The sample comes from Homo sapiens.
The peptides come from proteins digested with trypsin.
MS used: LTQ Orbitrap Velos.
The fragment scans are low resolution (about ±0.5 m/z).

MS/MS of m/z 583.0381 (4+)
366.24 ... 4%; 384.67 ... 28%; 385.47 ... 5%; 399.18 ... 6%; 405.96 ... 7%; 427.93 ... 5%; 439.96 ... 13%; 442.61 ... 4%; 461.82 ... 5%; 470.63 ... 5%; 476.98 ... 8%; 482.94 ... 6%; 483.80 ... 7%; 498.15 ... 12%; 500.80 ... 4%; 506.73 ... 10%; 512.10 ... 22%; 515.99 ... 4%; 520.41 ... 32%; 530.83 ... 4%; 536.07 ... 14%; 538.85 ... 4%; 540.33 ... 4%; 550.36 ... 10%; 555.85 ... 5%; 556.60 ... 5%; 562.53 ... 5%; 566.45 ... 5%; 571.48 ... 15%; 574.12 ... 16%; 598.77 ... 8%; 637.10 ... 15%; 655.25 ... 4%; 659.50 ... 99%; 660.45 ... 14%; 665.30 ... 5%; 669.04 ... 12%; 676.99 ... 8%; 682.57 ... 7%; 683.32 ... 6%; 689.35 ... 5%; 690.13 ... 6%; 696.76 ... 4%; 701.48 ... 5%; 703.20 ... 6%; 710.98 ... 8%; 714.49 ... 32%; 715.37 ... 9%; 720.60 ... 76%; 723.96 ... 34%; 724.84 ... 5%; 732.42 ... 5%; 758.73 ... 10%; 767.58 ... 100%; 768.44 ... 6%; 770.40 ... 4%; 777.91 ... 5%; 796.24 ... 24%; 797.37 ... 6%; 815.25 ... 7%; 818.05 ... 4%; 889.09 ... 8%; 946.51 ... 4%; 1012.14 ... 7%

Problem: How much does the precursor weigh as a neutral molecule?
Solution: Computed: 2328.123 Da. Method: (m/z − 1.00728) × 4.

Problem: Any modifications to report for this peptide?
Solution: None to report.

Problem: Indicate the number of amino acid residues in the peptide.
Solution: A total of 19 residues.

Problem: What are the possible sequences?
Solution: {"GIIHDPYSEFMVEEHELRK": "99%"}

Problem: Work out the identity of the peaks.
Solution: 767.58 -> y12 2+; 659.50 -> y10 2+; 720.60 -> y17 3+; 723.96 -> y11 2+; 520.41 -> y8 2+; 796.24 -> b7; 512.10 -> y12 3+; 637.10 -> y15 3+ or b11-H2O 2+; 571.48 -> b10-H2O 2+; 536.07 -> b5; 439.96 -> y10 3+; 506.73 -> b9 2+; 598.77 -> y14 3+; 797.37 -> b7 isotope

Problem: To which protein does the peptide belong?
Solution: Gamma-tubulin complex component 2 (TUBGCP2, Q9BSJ2), residues 398 to 416.

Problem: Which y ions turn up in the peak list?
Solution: y8, y10, y11, y12, y14 and y17.

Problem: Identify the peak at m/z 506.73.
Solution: m/z 506.73 = b9 2+; the first 9 residues (GIIHDPYSE), charge 2+.

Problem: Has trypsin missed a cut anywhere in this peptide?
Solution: 1; cleavage was missed after R18.